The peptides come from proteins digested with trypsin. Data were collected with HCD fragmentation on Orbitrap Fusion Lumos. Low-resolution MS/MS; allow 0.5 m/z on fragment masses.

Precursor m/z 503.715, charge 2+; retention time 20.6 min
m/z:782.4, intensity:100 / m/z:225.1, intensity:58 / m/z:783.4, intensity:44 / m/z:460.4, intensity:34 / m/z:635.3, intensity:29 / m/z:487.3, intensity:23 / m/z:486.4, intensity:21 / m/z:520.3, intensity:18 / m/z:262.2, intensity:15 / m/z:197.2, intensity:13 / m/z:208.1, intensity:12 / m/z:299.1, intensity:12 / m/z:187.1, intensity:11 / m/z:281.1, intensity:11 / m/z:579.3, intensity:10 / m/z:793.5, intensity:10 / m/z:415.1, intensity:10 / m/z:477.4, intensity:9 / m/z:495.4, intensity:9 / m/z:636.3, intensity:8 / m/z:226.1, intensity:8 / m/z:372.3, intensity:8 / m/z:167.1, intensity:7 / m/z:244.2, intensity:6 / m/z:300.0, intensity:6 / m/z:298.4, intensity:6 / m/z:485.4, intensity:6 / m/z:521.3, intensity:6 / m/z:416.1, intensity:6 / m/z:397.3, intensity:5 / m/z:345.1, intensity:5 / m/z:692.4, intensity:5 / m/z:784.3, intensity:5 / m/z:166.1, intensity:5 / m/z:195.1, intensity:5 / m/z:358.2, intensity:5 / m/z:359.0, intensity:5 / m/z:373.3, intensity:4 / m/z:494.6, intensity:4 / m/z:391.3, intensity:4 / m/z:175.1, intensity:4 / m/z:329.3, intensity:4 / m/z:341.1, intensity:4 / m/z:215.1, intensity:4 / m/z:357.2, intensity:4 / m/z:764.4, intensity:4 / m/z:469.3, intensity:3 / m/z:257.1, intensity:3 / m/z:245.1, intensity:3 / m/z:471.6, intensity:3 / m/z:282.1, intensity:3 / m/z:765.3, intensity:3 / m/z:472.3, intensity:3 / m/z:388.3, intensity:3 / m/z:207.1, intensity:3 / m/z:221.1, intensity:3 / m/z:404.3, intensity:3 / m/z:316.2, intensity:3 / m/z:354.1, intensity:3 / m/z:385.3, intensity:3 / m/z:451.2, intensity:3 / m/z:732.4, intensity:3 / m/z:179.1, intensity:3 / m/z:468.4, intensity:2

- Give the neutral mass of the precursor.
  1005.415 Da. Working: subtract the proton mass 1.00728 from the m/z, then multiply by 2.

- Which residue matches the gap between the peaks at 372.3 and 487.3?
  The gap is 115.0, which matches aspartate (D), residue mass 115.0.

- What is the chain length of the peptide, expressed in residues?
  The peptide is 8 residues long.

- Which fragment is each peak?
  y1: 175.1
a2: 197.2
b2-H2O: 207.1
b2-NH3: 208.1
b2: 225.1
y2: 262.2
b3-H2O: 354.1
b3: 372.3
y3: 391.3
y7 2+: 460.4
b4-H2O: 469.3
b4: 487.3
y4: 520.3
y4 13C: 521.3
y5: 635.3
y5 13C: 636.3
y6-H2O: 764.4
y6: 782.4
y6 13C: 783.4

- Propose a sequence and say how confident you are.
  SHFDEESR [very high]

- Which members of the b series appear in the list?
  b2, b3 and b4.

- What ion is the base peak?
  Peak at m/z 782.4, assigned y6: the last 6 residues (FDEESR), charge 1+.